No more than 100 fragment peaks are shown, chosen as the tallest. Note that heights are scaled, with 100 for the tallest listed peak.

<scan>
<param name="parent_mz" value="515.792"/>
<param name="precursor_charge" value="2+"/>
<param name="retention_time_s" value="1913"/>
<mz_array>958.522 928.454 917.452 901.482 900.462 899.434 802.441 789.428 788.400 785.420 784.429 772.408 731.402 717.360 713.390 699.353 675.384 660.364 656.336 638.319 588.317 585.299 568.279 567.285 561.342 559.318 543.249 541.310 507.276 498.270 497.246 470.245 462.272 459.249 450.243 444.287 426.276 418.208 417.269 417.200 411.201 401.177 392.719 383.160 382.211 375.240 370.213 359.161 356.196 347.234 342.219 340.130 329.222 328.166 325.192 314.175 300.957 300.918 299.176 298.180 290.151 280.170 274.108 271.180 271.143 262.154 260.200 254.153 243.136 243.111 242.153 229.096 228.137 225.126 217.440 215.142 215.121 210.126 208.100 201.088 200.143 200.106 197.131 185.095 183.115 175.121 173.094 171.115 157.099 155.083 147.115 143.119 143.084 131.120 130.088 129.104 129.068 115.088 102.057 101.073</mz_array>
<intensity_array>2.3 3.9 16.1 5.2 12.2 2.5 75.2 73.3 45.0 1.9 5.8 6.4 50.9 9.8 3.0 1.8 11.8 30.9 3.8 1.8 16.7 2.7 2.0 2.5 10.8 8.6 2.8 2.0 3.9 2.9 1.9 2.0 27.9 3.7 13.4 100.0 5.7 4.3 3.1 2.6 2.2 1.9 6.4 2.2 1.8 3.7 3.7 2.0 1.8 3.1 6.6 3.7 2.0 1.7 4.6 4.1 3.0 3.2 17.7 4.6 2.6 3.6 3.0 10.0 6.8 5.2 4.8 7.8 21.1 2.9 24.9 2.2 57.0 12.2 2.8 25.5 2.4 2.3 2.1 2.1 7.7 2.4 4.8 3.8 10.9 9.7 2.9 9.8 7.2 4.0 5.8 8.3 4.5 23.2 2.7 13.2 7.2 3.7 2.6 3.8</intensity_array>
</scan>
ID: LQNNVSLSR (confidence 0.99)
Theoretical neutral mass: 1029.5567 Da; Explained intensity: 23%; Backbone bonds with an ion: 8 of 8; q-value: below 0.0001; Precursor neutral mass: 1029.569 Da
Peak identities: 101.07: immonium Q | 175.12: y1 | 225.13: b2-NH3 | 242.15: b2 | 262.15: y2 | 328.17: internal NNV | 356.20: b3 | 375.24: y3 | 450.24: y8-H2O 2+ | 459.25: y8 2+ | 462.27: y4 | 470.25: b4 | 507.28: parent-NH3 2+ | 561.34: y5 | 656.34: b6 | 675.38: y6 | 772.41: y7-NH3 | 789.43: y7 | 900.46: y8-NH3
Likely also present: AGVAATDPSIK (2+, m/z 515.28): 129.07: b2 | 147.12: y1 | 228.14: b3 | 260.20: y2 | 299.18: b4 | 347.23: y3 | 370.21: b5 | 444.29: y4 | 559.32: y5 | 660.36: y6 | 731.40: y7 | 802.44: y8

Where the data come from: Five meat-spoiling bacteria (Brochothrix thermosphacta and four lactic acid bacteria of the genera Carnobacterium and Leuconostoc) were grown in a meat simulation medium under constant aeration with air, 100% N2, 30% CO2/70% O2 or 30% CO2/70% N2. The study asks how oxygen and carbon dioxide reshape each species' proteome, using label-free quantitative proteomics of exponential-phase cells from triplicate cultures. The sample: material: bacterial cells; medium: meat simulation medium; time: exponential growth phase. Digest: trypsin. Mass spectrometer Q Exactive HF-X, fragmentation HCD.